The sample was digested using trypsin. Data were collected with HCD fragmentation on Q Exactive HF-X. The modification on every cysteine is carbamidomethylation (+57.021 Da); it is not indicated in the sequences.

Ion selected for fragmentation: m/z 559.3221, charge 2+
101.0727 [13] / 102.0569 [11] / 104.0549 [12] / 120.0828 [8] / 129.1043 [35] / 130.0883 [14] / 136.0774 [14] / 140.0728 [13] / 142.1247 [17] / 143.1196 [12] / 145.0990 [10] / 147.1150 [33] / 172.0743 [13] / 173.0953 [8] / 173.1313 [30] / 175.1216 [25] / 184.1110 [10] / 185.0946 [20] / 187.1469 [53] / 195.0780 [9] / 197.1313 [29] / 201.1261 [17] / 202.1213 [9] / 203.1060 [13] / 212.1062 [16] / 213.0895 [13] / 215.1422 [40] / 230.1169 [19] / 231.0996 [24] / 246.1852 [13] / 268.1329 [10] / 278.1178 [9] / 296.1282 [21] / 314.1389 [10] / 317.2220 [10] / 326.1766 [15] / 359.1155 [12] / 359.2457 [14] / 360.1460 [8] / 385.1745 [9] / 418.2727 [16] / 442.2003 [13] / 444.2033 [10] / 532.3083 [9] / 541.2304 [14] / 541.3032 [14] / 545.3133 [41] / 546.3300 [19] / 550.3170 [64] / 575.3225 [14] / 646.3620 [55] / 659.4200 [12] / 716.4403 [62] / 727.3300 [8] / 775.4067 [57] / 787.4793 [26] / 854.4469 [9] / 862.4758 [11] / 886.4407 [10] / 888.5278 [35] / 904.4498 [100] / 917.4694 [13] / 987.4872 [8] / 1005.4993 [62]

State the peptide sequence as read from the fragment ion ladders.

The neutral mass of the precursor (m/z 559.3221, 2+) is 1116.630 Da.

Reading the y ions from the C-terminus, with water plus a proton (19.018) as the start:
y1 147.1150: +128.0972 = K
y2 246.1852: +99.0702 = V
y3 317.2220: +71.0368 = A
y4 418.2727: +101.0507 = T
y5 546.3300: +128.0573 = Q
y6 659.4200: +113.0900 = L/I
y7 716.4403: +57.0203 = G
y8 787.4793: +71.0390 = A
y9 888.5278: +101.0485 = T
End of the y ladder to MH+: 229.11 = possibly Q + T

These singly charged ions give only part of the sequence: <gap 229.11>TAGLQTAVK. L stands for leucine or isoleucine, which have the same mass.

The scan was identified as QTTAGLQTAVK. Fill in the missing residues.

Gap 229.11 -> QT (229.106)
Peptide mass: 1116.614 Da (calculated).

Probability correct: 99%
Interpreted peaks: 147.1150 y1, 246.1852 y2, 317.2220 y3, 418.2727 y4, 546.3300 y5, 659.4200 y6, 716.4403 y7, 787.4793 y8, 888.5278 y9, 230.1169 b2, 129.1043 y1-H2O, 130.0883 y1-NH3, 212.1062 b2-H2O, 213.0895 b2-NH3, 314.1389 b3-NH3, 385.1745 b4-NH3, 442.2003 b5-NH3, 854.4469 b9-H2O, 101.0727 a1, 202.1213 a2, 550.3170 parent-H2O 2+